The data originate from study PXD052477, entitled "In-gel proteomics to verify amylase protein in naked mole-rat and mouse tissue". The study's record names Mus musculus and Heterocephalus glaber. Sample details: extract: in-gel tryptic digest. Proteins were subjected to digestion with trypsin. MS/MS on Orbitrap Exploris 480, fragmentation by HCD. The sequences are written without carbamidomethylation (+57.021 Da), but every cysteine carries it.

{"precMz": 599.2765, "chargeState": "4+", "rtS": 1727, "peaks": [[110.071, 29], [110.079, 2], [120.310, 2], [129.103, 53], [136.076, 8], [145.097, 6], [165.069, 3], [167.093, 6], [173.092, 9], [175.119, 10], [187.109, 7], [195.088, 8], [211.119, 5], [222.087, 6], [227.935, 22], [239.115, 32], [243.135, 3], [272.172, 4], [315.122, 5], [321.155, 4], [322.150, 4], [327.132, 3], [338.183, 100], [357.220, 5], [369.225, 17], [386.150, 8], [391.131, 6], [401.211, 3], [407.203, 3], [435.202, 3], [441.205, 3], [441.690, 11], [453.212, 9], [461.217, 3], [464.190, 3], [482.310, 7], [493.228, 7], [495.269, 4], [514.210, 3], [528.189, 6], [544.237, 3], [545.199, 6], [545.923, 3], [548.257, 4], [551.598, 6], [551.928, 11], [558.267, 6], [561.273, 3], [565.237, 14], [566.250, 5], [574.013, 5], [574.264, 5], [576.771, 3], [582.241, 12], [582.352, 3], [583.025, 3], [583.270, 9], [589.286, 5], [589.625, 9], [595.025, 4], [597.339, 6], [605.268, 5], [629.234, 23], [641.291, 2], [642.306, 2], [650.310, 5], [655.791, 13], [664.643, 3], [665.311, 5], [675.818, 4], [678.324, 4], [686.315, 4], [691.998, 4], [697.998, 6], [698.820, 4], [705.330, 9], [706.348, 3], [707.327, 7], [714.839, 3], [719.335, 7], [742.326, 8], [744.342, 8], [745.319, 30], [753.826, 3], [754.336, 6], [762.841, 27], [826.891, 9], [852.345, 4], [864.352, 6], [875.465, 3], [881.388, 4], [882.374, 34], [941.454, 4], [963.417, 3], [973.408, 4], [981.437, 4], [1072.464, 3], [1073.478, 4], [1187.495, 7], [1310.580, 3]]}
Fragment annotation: 175.119 = y1 +R, 338.183 = y2 +Y, 453.212 = y3 +N(+0.98), 582.241 = y4 +E, 745.319 = y5 +Y, 882.374 = y6 +H, 441.690 = y6^2, 981.437 = y7 +V, 548.257 = y8^2 +N, 605.268 = y9^2 +N, 1310.580 = y10 +T, 655.791 = y10^2, 705.330 = y11^2 +V, 762.841 = y12^2 +D, 826.891 = y13^2 +K, 551.598 = y13^3, 589.286 = y14^3 +L, 719.335 = y17^3 +M(+15.99)QD, 574.013 = y18^4 +H, 239.115 = b2 +TH, 386.150 = b3 +M(+15.99), 514.210 = b4 +Q, 629.234 = b5 +D, 315.122 = b5^2, 742.326 = b6 +L, 493.228 = b8^2 +KD, 650.310 = b11^2 +VTN, 707.327 = b12^2 +N, 686.315 = b17^3, 321.155 = y2-17, 435.202 = y3-18, 864.352 = y6-18, 963.417 = y7-18, 753.826 = y12-18^2, 754.336 = y12-17^2, 322.150 = b3-64, 565.237 = b5-64, 678.324 = b6-64, 641.291 = b11-18^2, 698.820 = b12-17^2, 211.119 = a2, 595.025 = prec-17^4, 391.131 = internal M(+15.99)QD, 528.189 = internal HM(+15.99)QD, 545.199 = internal HYEN(+0.98), 110.071 = H immonium, 136.076 = Y immonium, 551.928 = y13^3 isotope, 574.264 = y18^4 isotope, 589.625 = y14^3 isotope
Top hit: THM(+15.99)QDLKDVTNNVHYEN(+0.98)YR (prob. 99%)
Molecular formula: C101H152N30O36S | Precursor error: +2.6 ppm | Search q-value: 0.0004 | Residues the ladder does not order: none